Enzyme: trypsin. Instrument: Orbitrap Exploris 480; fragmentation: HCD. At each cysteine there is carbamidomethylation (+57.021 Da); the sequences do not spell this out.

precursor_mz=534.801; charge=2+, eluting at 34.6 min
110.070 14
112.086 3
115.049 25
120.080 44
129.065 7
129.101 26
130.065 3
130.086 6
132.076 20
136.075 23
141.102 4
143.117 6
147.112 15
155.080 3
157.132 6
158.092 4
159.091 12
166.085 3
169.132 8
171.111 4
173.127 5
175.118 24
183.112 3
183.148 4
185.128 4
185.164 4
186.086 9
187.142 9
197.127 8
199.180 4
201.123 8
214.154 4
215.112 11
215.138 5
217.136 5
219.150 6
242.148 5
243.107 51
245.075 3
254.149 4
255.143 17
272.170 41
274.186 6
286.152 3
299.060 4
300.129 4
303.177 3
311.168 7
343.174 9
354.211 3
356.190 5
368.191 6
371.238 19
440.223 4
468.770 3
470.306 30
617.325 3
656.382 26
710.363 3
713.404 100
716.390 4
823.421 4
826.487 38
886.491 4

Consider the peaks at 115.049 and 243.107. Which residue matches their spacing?
The residue matching the gap of 128.058 is glutamine (Q), residue mass 128.059.

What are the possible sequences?
GGQLGWVVPR, probability 99%

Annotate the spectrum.
112.086 [immonium R-NH3] | 115.049 [b2] | 143.117 [internal LG-CO] | 158.092 [y1-NH3] | 159.091 [immonium W] | 169.132 [internal VP-CO] | 171.111 [internal LG] | 175.118 [y1] | 186.086 [internal GQ] | 197.127 [internal VP] | 214.154 [internal QL-CO] | 215.112 [a3] | 242.148 [internal QL] | 243.107 [b3] | 255.143 [y2-NH3] | 272.170 [y2] | 286.152 [internal WV] | 343.174 [internal GWV] | 354.211 [y3-NH3] | 356.190 [b4] | 371.238 [y3] | 470.306 [y4] | 656.382 [y5] | 713.404 [y6] | 826.487 [y7]

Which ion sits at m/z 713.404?
Peak m/z 713.404 -> y6: the last 6 residues (GWVVPR), charge 1+.

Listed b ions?
b2, b3 and b4.

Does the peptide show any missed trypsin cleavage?
None.

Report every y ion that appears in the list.
y1, y2, y3, y4, y5, y6 and y7.